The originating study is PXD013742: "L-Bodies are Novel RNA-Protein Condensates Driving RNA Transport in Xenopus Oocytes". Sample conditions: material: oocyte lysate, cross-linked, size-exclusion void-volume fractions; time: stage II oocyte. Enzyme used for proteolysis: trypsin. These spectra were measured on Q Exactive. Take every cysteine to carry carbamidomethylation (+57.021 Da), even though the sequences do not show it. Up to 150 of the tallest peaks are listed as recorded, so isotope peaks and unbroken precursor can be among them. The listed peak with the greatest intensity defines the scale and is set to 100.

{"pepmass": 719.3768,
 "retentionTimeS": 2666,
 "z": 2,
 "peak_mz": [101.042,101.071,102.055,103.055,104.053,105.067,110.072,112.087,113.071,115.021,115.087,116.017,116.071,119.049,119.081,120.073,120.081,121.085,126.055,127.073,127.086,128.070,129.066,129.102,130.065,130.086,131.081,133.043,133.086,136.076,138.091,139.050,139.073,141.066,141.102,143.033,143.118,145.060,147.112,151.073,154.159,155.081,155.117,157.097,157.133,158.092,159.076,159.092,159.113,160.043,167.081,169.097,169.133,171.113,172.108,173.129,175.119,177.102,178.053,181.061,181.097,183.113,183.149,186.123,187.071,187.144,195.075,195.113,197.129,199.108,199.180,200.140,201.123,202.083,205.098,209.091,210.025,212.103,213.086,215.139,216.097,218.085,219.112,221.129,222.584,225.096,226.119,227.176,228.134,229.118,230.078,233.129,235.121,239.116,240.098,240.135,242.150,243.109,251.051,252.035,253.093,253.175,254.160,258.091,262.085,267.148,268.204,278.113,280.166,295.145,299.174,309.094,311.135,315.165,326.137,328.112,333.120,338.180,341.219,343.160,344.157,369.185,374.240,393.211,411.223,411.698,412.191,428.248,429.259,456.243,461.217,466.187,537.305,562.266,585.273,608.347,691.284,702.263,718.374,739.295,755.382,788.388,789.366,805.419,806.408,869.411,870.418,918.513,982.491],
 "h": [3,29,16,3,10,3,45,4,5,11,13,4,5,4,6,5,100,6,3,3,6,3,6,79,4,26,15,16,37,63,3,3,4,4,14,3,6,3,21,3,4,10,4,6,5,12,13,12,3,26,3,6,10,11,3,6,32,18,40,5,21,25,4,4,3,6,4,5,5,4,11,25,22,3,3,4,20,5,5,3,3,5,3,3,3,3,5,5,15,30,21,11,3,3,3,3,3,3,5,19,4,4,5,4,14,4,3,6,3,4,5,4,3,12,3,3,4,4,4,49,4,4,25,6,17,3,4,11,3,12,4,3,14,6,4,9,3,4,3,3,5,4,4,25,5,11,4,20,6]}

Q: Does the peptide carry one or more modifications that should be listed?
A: Yes. To be listed: oxidation on M7.

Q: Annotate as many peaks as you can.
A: 147.112 y1; 374.240 y4; 537.305 y5; 608.347 y6; 755.382 y7; 869.411 y8; 982.491 y9; 229.118 b2; 343.160 b3; 456.243 b4; 129.102 y1-H2O; 130.086 y1-NH3; 805.419 y8-CH4SO; 326.137 b3-NH3; 201.123 a2; 315.165 a3; 428.248 a4; 228.134 GGI internal; 278.113 YGG internal; 333.120 NM(+15.99)A internal; 341.219 NLL internal; 104.053 M immonium; 136.076 Y immonium; 870.418 y8 iso1

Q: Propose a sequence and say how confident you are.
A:
  LDNLLNM(+15.99)AYGGIK	0.99

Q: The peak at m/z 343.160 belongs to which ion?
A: The peak at m/z 343.160 is the ion b3, which here means the first 3 residues (LDN), charge 1+.

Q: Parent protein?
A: ELAV-like protein 2 (elavl2, Q91903), residues 267 to 279; it is shared, with other genes numbering 1.

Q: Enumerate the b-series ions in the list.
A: b2, b3 and b4.